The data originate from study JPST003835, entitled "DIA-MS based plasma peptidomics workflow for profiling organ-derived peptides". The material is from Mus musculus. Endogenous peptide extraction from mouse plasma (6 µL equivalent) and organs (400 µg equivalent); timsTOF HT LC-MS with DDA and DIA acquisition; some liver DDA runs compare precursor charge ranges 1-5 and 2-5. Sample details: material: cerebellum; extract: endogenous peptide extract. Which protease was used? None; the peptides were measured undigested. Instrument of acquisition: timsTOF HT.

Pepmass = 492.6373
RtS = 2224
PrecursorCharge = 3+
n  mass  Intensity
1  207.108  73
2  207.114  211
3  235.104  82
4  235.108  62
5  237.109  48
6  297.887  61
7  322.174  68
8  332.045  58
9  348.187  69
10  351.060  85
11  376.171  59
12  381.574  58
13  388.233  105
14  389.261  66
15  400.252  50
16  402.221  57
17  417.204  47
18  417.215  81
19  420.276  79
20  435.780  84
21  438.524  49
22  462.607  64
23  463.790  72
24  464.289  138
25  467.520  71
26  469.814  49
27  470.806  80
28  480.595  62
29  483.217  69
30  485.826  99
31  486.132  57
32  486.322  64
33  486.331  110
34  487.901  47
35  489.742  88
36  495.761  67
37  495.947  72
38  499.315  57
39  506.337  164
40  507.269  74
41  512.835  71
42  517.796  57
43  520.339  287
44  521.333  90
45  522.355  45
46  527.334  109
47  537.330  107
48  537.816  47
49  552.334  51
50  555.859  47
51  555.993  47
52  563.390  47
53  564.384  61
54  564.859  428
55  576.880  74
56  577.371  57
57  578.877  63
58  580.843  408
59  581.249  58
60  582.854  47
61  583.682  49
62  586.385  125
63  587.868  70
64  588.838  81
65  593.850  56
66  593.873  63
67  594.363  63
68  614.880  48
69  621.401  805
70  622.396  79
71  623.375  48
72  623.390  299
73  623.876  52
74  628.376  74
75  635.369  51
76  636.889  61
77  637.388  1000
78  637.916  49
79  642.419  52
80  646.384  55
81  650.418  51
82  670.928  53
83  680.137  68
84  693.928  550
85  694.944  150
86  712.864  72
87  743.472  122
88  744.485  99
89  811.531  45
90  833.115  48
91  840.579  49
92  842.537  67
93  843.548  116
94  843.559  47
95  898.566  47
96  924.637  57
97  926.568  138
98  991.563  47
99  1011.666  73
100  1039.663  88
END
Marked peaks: 486.331 y5; 642.419 y6 +R; 743.472 y7 +T; 842.537 y8 +V; 485.826 y9^2 +K; 521.333 y10^2 +A; 564.859 y11^2 +S; 621.401 y12^2 +L; 694.944 y13^2 +F; 235.108 b2 +SF; 348.187 b3 +L; 552.334 b10^2; 580.843 b11^2 +G; 637.388 b12^2 +L; 693.928 b13^2 +L; 512.835 y10-17^2; 555.859 y11-18^2; 417.215 b4-18; 628.376 b12-18^2; 207.114 a2
Possible peptides:
#1 SFLSAKVTRLGLLA, probability 99%
Molecular formula: C68H118N18O18
Calculated monoisotopic mass: 1474.8871 Da
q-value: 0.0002
Protein match: Alpha-1-syntrophin (Snta1, Q61234)
Protein positions: 490-503
Species: Mus musculus
Residues whose order the peaks leave open: none